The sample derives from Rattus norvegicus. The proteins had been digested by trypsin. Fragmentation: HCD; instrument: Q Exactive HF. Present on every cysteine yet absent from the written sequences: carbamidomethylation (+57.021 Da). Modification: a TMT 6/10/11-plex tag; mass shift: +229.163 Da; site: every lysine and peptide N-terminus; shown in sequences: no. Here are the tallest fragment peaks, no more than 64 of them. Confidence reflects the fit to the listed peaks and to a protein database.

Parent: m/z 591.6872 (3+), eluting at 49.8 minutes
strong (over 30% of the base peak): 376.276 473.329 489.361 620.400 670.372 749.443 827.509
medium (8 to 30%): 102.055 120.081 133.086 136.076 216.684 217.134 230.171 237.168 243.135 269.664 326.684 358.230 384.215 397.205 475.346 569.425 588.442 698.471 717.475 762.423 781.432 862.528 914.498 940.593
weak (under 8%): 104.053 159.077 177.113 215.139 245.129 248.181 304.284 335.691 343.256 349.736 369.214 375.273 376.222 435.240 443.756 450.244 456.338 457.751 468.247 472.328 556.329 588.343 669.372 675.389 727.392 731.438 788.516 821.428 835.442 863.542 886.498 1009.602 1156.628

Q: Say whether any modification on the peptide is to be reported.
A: No, none to report.

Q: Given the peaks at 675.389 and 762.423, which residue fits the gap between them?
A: With a residue mass of 87.032, serine (S) matches the gap of 87.034.

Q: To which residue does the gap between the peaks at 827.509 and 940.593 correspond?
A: Between the peaks lies a gap of 113.084, matching leucine or isoleucine (L/I), for which the residue mass is 113.084.

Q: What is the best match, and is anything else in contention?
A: ILLEELASSDPK
Estimated probability: 99%
Other possibilities: none in contention

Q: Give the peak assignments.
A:
ion	m/z
imm. E	102.055
cleaved tag	230.171
y(2)^2	237.168
b(1)	343.256
y(1)	376.276
b(2)	456.338
y(2)	473.329
b(3)	569.425
y(4)	675.389
b(4)	698.471
y(5)	762.423
b(5)	827.509
b(6)	940.593

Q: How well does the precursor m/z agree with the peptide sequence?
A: That is an error of +3.4 ppm, since the calculated m/z is 591.6852.

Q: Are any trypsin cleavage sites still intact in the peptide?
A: No, none.

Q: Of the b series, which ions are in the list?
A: b1, b2, b3, b4, b5 and b6.